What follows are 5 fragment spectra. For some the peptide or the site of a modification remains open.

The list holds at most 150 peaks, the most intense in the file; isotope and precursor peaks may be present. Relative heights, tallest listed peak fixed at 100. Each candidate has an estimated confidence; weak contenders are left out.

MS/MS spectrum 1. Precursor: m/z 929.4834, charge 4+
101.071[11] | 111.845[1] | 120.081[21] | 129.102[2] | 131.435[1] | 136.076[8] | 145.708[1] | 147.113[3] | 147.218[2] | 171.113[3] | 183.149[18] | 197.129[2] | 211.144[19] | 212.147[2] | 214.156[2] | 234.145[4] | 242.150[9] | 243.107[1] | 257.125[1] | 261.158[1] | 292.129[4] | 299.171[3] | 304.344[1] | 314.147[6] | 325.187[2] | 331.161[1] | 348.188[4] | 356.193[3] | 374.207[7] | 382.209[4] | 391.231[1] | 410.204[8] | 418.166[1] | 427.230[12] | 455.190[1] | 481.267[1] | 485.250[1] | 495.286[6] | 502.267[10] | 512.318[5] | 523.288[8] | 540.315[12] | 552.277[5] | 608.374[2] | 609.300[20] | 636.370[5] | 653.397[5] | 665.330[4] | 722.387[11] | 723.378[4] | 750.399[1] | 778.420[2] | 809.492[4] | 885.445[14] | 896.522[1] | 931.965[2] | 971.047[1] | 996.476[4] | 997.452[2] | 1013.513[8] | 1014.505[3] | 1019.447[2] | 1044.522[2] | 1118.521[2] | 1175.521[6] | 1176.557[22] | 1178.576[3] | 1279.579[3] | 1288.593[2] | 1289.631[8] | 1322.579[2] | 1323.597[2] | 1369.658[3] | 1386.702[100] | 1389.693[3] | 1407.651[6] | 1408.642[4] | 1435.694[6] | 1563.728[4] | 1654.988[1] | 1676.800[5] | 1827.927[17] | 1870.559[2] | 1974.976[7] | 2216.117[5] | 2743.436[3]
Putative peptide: LGANAILGVSMAC[+71.0371]ARAAADFLQIPLYQYLGGFNSK 90%
Protein's organism: Bacillus subtilis
Ions assigned:
* 101.071 = Q immonium
* 120.081 = F immonium
* 129.102 = y1-H2O
* 136.076 = Y immonium
* 147.113 = y1
* 171.113 = b2
* 183.149 = internal IP-CO
* 211.144 = internal IP
* 212.147 = internal IP M+1
* 214.156 = a3
* 234.145 = y2
* 242.150 = b3
* 243.107 = internal GAN
* 257.125 = internal ANA
* 261.158 = internal FL
* 292.129 = internal YQ
* 299.171 = internal NAI
* 314.147 = internal GANA
* 331.161 = y3-NH3
* 348.188 = y3
* 356.193 = b4
* 374.207 = internal PLY
* 410.204 = b5-NH3
* 427.230 = b5
* 455.190 = internal YQY
* 502.267 = internal PLYQ
* 512.318 = a6
* 523.288 = b6-NH3
* 540.315 = b6
* 552.277 = y5
* 609.300 = y6
* 636.370 = b7-NH3
* 653.397 = b7
* 665.330 = internal PLYQY
* 722.387 = y7
* 750.399 = b15++
* 809.492 = b9
* 885.445 = y8
* 896.522 = b10
* 996.476 = y9-NH3
* 1013.513 = y9
* 1176.557 = y10
* 1386.702 = y12
* 1827.927 = b19
* 1974.976 = b20
* 2216.117 = b22

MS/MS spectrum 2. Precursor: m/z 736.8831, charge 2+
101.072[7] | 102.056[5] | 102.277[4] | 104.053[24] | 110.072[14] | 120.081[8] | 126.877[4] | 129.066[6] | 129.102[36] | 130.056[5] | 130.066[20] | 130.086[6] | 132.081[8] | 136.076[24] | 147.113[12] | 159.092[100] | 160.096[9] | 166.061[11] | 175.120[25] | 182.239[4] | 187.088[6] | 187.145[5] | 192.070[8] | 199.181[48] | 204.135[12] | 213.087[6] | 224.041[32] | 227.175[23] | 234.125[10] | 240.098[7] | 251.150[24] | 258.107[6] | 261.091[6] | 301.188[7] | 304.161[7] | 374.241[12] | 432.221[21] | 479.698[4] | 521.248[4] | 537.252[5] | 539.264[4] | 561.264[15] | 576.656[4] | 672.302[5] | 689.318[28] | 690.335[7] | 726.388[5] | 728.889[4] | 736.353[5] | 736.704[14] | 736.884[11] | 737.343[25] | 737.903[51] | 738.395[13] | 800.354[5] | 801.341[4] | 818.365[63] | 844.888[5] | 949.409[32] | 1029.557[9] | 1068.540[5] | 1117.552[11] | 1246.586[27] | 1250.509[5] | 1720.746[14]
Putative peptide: IIEDDGGSNVVGLGK 90%
Protein's organism: Bacillus subtilis
Ions assigned:
* 102.056 = E immonium
* 129.102 = y1-H2O
* 130.086 = y1-NH3
* 147.113 = y1
* 199.181 = a2
* 204.135 = y2
* 227.175 = b2
* 374.241 = y4
* 736.884 = p++
* 1117.552 = y12
* 1246.586 = y13

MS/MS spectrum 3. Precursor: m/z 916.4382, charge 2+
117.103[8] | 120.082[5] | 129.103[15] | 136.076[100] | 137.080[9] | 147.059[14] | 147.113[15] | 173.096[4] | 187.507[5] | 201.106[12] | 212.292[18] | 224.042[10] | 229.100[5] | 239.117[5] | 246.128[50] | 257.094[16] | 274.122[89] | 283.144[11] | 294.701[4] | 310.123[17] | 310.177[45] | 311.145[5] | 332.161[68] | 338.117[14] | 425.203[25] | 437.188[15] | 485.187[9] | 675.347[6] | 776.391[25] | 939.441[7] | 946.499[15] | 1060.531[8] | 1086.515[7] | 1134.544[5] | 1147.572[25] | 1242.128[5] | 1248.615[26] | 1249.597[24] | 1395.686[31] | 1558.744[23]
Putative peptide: VC[+71.0371]YFTSNGITHIDYK 90%
Protein's organism: Bacillus subtilis
Ions assigned:
* 120.082 = F immonium
* 129.103 = y1-H2O
* 136.076 = Y immonium
* 137.080 = Y immonium M+1
* 147.113 = y1
* 246.128 = a2
* 274.122 = b2
* 310.123 = internal C[+71.0371]Y-CO
* 310.177 = y2
* 338.117 = internal C[+71.0371]Y
* 425.203 = y3
* 437.188 = b3
* 485.187 = internal C[+71.0371]YF
* 675.347 = y5
* 776.391 = y6
* 946.499 = y8
* 1060.531 = y9
* 1147.572 = y10
* 1248.615 = y11
* 1395.686 = y12
* 1558.744 = y13

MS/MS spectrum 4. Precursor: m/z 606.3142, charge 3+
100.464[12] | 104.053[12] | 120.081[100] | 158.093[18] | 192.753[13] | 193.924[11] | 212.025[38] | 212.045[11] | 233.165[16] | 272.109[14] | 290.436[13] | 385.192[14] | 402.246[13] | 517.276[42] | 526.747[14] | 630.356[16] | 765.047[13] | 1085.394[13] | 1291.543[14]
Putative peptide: NAPC[+71.0371]LIFIDEIDAVGR 60%
Ions assigned:
* 120.081 = F immonium
* 158.093 = a2
* 272.109 = internal PC[+71.0371]
* 385.192 = internal PC[+71.0371]L
* 402.246 = y4
* 517.276 = y5
* 630.356 = y6

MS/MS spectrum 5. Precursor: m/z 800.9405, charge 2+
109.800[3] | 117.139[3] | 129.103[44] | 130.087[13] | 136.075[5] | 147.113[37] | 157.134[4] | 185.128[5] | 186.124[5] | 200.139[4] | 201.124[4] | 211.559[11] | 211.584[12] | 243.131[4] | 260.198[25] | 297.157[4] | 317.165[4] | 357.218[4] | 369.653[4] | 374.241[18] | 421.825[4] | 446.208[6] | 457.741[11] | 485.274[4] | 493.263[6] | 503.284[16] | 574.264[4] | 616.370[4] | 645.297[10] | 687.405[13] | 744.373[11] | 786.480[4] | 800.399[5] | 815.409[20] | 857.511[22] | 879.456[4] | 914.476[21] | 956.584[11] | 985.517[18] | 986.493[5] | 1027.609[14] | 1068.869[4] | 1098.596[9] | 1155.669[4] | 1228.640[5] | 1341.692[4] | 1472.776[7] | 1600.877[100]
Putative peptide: KGMEQAVAVAIENLK 99%
Ions assigned:
* 129.103 = y1-H2O
* 130.087 = y1-NH3
* 147.113 = y1
* 157.134 = internal AI-CO
* 185.128 = internal AI
* 186.124 = b2
* 260.198 = y2
* 317.165 = b3
* 357.218 = y3-NH3
* 374.241 = y3
* 446.208 = b4
* 457.741 = b9++
* 485.274 = y4-H2O
* 493.263 = b10++
* 503.284 = y4
* 574.264 = b5
* 616.370 = y5
* 645.297 = b6
* 687.405 = y6
* 744.373 = b7
* 786.480 = y7
* 815.409 = b8
* 857.511 = y8
* 914.476 = b9
* 956.584 = y9
* 985.517 = b10
* 1027.609 = y10
* 1098.596 = b11
* 1155.669 = y11
* 1341.692 = b13
* 1472.776 = y14
* 1600.877 = p

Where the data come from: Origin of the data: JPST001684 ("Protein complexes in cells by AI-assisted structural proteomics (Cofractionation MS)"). Organism(s): Bacillus subtilis subsp. subtilis str. 168. Proteolysis: trypsin. Source instrument: Q Exactive.